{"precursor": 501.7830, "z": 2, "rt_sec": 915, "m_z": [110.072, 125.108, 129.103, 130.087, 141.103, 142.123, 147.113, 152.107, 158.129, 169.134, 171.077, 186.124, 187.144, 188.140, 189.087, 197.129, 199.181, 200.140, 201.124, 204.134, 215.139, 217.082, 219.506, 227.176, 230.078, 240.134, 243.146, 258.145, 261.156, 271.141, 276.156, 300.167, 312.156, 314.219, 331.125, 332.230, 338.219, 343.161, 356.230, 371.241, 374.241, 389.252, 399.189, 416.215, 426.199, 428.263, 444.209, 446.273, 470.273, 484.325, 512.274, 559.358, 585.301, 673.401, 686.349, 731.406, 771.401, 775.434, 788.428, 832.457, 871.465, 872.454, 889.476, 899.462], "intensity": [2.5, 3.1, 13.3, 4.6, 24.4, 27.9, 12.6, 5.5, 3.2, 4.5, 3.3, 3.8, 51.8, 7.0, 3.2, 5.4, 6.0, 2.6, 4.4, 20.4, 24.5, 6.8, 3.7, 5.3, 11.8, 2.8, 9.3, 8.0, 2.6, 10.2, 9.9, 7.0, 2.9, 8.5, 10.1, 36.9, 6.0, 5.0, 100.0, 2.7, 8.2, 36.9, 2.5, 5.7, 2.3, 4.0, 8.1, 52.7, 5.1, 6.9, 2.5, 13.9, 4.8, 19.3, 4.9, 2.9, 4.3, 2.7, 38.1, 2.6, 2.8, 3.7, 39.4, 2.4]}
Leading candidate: ITDNIK(gg)GK
ID confidence: 99%
Next best: n/a
PTMs: a diglycine remnant of ubiquitin on K6
Elemental formula: C42H75N13O15
Precursor error: +0.9 ppm
Backbone bonds with an ion: 7 of 7
From protein: Mediator of RNA polymerase II transcription subunit 24 (MED24, O75448)
Taxon: Homo sapiens
Neutral mass: 1001.551 Da
Order taken from the database: none
Assigned peaks:
| m/z | ion |
|---|---|
| 356.230 | int. IK(gg) |
| 446.273 | y(3) |
| 187.144 | a(2) |
| 889.476 | y(7) |
| 788.428 | y(6) |
| 215.139 | b(2) |
| 204.134 | y(2) |
| 673.401 | y(5) |
| 559.358 | y(4) |
| 129.103 | y(1)-H2O |
| 147.113 | y(1) |
| 230.078 | int. DN |
| 331.125 | int. TDN |
| 444.209 | b(4) |
| 300.167 | int. K(gg)G |
| 217.082 | int. TD |
| 416.215 | a(4) |
| 197.129 | b(2)-H2O |
| 470.273 | int. NIK(gg) |
| 343.161 | int. DNI |
| 585.301 | int. DNIK(gg) |
| 130.087 | y(1)-NH3 |
| 771.401 | y(6)-NH3 |
| 428.263 | y(3)-H2O |
| 186.124 | y(2)-H2O |
| 872.454 | y(7)-NH3 |
| 189.087 | int. TD-CO |
| 312.156 | b(3)-H2O |
| 871.465 | y(7)-H2O |
| 426.199 | b(4)-H2O |

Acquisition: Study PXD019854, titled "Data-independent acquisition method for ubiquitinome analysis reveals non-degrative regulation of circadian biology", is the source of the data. Origin (species): Homo sapiens. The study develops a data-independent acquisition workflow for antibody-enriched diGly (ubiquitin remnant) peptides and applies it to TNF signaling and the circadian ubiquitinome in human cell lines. Experimental condition: strain: U2OS; material: cells; treatment: MG132 (proteasome inhibitor); dose: 10 µM; time: 4 h; medium: DMEM with 10% fetal bovine serum; extract: diGly (K-ε-GG) antibody enrichment; fraction: pool P1. The digest was prepared with trypsin. Spectra were recorded on Q Exactive using HCD fragmentation.